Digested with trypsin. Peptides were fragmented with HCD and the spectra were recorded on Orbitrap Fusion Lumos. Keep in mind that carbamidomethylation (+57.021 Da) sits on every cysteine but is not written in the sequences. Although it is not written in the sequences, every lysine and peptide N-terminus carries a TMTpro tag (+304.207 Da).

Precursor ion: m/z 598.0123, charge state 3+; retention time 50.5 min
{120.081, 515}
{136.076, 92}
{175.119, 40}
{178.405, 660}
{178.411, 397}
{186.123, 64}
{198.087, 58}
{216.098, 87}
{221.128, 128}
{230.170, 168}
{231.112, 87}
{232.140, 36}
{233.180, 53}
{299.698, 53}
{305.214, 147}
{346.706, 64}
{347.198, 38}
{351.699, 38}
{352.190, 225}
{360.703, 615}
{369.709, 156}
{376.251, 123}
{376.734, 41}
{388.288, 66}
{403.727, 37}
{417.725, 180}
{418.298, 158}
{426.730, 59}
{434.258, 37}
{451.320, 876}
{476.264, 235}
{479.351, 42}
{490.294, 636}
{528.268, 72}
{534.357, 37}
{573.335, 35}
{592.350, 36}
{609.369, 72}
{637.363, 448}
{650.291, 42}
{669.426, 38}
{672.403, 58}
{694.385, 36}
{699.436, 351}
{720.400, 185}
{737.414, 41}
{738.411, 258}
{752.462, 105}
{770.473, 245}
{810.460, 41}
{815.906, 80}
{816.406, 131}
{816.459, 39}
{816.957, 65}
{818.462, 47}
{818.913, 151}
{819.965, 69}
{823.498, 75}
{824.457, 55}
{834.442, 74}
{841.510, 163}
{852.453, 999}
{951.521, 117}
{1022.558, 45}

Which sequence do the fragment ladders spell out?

The precursor is at m/z 598.0123, its charge is 3+, and its neutral mass is 1791.015 Da.

With water plus a proton (19.018) as the starting point, the y ladder from the C-terminus reads:
y1 451.320: +432.302 = K(+304.21)
y3 699.436: +248.116 = possibly F + T
y4 770.473: +71.037 = A
y5 841.510: +71.037 = A
End of the y ladder to MH+: 950.51 = a gap of unknown composition

With a proton (1.007) as the starting point, the b ladder from the N-terminus reads:
b1 376.251: +375.244 = A with the terminal +304.21
b2 490.294: +114.043 = N
b3 637.363: +147.069 = F
b4 738.411: +101.048 = T
b5 852.453: +114.042 = N
b6 951.521: +99.068 = V
b7 1022.558: +71.037 = A

Partial sequence: ANFTNVAA<248.116>K.

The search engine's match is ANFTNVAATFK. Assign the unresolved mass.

248.116 Da is TF, whose residues add up to 248.116.
Total: 1791.018 Da calculated, 1791.015 Da from the precursor.

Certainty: 99%
Labelled peaks: 852.453 = b5, 451.320 = y1, 490.294 = b2, 120.081 = immonium F, 637.363 = b3, 699.436 = y3, 738.411 = b4, 770.473 = y4, 720.400 = b4-H2O, 841.510 = y5, 305.214 = cleaved tag, 376.251 = b1, 951.521 = b6, 752.462 = y4-H2O, 216.098 = internal TN, 823.498 = y5-H2O, 834.442 = b5-H2O, 609.369 = a3, 198.087 = internal TN-H2O, 824.457 = a5, 299.698 = y2²⁺, 1022.558 = b7, 376.734 = y4-H2O²⁺